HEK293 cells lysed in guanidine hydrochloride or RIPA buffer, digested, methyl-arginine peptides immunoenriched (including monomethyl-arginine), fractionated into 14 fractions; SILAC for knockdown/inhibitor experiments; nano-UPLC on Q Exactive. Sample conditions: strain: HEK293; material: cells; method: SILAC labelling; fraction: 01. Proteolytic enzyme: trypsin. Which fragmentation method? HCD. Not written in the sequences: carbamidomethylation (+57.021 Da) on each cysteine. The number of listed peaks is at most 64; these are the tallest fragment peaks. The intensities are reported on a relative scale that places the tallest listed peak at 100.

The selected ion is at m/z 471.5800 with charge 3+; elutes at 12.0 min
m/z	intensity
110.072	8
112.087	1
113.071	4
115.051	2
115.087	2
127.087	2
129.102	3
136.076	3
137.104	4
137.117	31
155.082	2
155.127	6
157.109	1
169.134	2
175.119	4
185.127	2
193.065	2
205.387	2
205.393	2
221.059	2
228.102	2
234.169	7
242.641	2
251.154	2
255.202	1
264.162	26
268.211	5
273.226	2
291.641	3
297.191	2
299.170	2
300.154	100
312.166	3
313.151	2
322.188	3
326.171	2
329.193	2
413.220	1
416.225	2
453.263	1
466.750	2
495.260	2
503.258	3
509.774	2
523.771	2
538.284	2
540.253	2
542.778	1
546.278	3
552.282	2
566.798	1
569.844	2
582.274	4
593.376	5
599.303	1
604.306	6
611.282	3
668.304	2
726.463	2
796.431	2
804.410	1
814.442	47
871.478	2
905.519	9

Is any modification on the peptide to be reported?
None.

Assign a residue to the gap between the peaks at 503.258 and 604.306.
The two peaks differ by 101.048; this matches threonine (T), residue mass 101.048.

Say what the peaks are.
175.12 (y1+); 329.19 (y3+); 416.23 (y4+); 503.26 (y5+); 604.31 (y6+); 814.44 (y8+); 157.11 (b2++); 242.64 (b4++); 599.30 (b5+); 300.15 (b5++); 542.78 (b10++); 312.17 (y3-NH3+); 796.43 (y8-H2O+); 582.27 (b5-NH3+); 291.64 (b5-NH3++); 127.09 (int. PG-CO); 155.08 (int. PG); 326.17 (int. DPL); 112.09 (imm(R-NH3))

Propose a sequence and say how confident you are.
RRGNDPLTSSPGR
Confidence: highly likely
Next best: none close

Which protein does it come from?
DNA replication licensing factor MCM2 (MCM2, P49736), residues 18 to 30.

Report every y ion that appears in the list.
y1, y3, y4, y5, y6 and y8.

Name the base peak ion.
The peak at m/z 300.154 is assigned to b5++, which represents the first 5 residues (RRGND), charge 2+.

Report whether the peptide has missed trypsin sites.
No cut occurred after R1 and R2, so the count is 2.